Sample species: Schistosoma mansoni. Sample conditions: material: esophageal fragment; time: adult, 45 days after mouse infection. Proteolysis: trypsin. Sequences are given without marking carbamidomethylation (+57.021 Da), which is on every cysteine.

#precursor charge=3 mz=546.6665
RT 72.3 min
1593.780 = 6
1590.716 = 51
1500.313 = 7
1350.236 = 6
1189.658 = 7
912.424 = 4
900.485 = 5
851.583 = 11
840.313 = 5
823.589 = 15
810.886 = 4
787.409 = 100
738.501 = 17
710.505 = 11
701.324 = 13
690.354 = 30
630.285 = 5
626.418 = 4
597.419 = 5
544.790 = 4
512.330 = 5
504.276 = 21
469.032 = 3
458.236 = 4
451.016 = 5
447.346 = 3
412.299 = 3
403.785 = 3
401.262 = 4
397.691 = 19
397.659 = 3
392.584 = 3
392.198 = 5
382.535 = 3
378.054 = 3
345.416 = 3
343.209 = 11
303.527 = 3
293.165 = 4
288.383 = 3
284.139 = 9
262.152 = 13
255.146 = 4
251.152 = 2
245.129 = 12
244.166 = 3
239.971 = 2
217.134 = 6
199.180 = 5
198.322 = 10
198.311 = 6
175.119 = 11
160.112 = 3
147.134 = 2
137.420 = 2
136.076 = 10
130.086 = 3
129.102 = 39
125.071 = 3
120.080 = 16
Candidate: NRLKLLLPWLESR (99%)
Mods: none | Elemental formula: C76H128N22O18 | Theoretical neutral mass: 1636.9777 Da | Precursor error: -0.0 ppm | Backbone bonds with an ion: 7 of 12 | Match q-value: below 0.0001 | Source protein: Clathrin heavy chain (A0A3Q0KQD5) | Protein positions: 854-866 | Protein's organism: Schistosoma mansoni | Stretches of unproven order: N1-K4, L10-E11
Peak annotations:
1593.780 = 6 = ?
1590.716 = 51 = ?
1500.313 = 7 = ?
1350.236 = 6 = ?
1189.658 = 7 = ?
912.424 = 4 = ?
900.485 = 5 = y7
851.583 = 11 = b7
840.313 = 5 = ?
823.589 = 15 = a7
810.886 = 4 = ?
787.409 = 100 = y6
738.501 = 17 = b6
710.505 = 11 = a6
701.324 = 13 = ?
690.354 = 30 = y5
630.285 = 5 = ?
626.418 = 4 = ?
597.419 = 5 = ?
544.790 = 4 = ?
512.330 = 5 = b4
504.276 = 21 = y4
469.032 = 3 = ?
458.236 = 4 = ?
451.016 = 5 = ?
447.346 = 3 = ?
412.299 = 3 = ?
403.785 = 3 = ?
401.262 = 4 = ?
397.691 = 19 = ?
397.659 = 3 = ?
392.584 = 3 = ?
392.198 = 5 = ?
382.535 = 3 = ?
378.054 = 3 = ?
345.416 = 3 = ?
343.209 = 11 = ?
303.527 = 3 = ?
293.165 = 4 = ?
288.383 = 3 = ?
284.139 = 9 = ?
262.152 = 13 = y2
255.146 = 4 = ?
251.152 = 2 = ?
245.129 = 12 = y2-NH3
244.166 = 3 = ?
239.971 = 2 = ?
217.134 = 6 = ?
199.180 = 5 = ?
198.322 = 10 = ?
198.311 = 6 = ?
175.119 = 11 = y1
160.112 = 3 = ?
147.134 = 2 = ?
137.420 = 2 = ?
136.076 = 10 = ?
130.086 = 3 = ?
129.102 = 39 = ?
125.071 = 3 = ?
120.080 = 16 = ?